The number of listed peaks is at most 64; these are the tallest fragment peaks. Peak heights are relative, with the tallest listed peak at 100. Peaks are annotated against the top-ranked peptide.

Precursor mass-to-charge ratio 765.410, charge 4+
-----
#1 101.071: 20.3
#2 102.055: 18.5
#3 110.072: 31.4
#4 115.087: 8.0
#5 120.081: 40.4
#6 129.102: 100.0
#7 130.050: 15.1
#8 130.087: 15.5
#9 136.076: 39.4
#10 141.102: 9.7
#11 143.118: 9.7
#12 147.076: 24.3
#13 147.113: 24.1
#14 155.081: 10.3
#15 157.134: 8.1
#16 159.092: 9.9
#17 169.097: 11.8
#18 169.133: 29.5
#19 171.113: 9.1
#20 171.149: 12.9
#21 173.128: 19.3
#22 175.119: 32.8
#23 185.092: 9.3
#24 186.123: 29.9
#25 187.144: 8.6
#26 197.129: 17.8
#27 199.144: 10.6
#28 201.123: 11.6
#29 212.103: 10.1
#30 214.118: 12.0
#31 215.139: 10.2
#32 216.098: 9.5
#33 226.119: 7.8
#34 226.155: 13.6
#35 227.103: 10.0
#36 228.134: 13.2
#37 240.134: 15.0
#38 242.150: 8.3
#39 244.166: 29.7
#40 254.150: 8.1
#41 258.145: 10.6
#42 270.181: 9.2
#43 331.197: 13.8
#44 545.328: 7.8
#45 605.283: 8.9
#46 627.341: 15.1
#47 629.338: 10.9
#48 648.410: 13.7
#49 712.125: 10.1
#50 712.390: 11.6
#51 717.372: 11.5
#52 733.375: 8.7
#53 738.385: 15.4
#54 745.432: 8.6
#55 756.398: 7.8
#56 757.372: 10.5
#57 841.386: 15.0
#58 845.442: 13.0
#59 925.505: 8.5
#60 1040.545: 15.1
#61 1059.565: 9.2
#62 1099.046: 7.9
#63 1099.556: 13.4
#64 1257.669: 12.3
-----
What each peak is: 129.10: y1-H2O; 186.12: a2; 244.17: y2; 147.11: y1; 102.06: Imm-E; 130.09: y1-NH3; 331.20: y3; 226.16: y2-H2O; 1099.56: b21++; 214.12: b2; 733.38: b21+++; 745.43: y7; 1099.05: y20++; 545.33: y5
Call: NVPPVGILAPEANPKAEEKENDTVTISPK selected as M+1 (prob. 90%)
Mods: none
Elemental formula: C134H221N35O46
Matched intensity: 30%
Backbone bonds with an ion: 8 of 28
Protein: Transcription factor 20 (TCF20, Q9UGU0)
Location: 1496-1524
Protein's organism: Homo sapiens

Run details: Sample from Homo sapiens. Sample details: material: peripheral blood mononuclear cells; treatment: inflammatory stimulation; extract: nuclear proteins; method: Q Exactive LC-MS/MS. Proteolytic enzyme: trypsin. Acquired with HCD fragmentation.